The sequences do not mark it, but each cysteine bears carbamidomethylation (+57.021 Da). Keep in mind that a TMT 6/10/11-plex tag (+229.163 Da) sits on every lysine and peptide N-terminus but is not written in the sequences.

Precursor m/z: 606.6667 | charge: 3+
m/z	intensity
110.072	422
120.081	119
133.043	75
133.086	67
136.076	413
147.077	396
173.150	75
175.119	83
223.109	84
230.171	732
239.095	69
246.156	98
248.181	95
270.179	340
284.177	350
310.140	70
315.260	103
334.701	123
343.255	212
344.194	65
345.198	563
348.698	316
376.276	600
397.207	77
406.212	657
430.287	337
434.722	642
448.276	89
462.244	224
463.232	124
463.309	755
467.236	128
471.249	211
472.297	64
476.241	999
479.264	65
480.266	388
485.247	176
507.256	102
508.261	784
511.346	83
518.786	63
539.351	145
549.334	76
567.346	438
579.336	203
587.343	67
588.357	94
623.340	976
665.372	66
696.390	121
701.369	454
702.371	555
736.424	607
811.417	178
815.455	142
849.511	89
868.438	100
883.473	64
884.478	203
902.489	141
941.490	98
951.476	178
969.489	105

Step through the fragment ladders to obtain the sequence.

In neutral form, the 3+ precursor at m/z 606.6667 has a mass of 1816.978 Da.

Here is the y series, read from the C-terminus and starting from water plus a proton (19.018):
y1 376.276: +357.258 = K(+229.16)
y2 463.309: +87.033 = S
y3 623.340: +160.031 = C(+57.02)
y4 736.424: +113.084 = L/I
y5 849.511: +113.087 = L/I
What is left from the last y ion to MH+: 968.47 = an open gap

b ladder (N-terminus first), start = proton (1.007):
b1 343.255: +342.248 = L/I with the terminal +229.16
b2 430.287: +87.032 = S
b3 567.346: +137.059 = H
b4 696.390: +129.044 = E
b5 811.417: +115.027 = a mass that would fit D
b6 868.438: +57.021 = G
b7 969.489: +101.051 = T

Together the steps give LSHE<gap 115.027>GTLLCSK, with each open stretch written as its mass. L = Leu or Ile.

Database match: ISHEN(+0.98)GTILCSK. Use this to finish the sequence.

115.027 = N(+0.98) (calculated 115.027)
Its calculated mass is 1816.976 Da, and the precursor gives 1816.978.

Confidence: 99%
Peak identities: 376.276 -> y1, 463.309 -> y2, 623.340 -> y3, 736.424 -> y4, 849.511 -> y5, 343.255 -> b1, 430.287 -> b2, 567.346 -> b3, 284.177 -> b3^2+, 696.390 -> b4, 348.698 -> b4^2+, 811.417 -> b5, 406.212 -> b5^2+, 868.438 -> b6, 434.722 -> b6^2+, 969.489 -> b7, 485.247 -> b7^2+, 549.334 -> b3-H2O, 397.207 -> b5-H2O^2+, 951.476 -> b7-H2O, 476.241 -> b7-H2O^2+, 315.260 -> a1, 539.351 -> a3, 941.490 -> a7, 110.072 -> immonium H, 133.043 -> immonium C(cam), 230.171 -> whole tag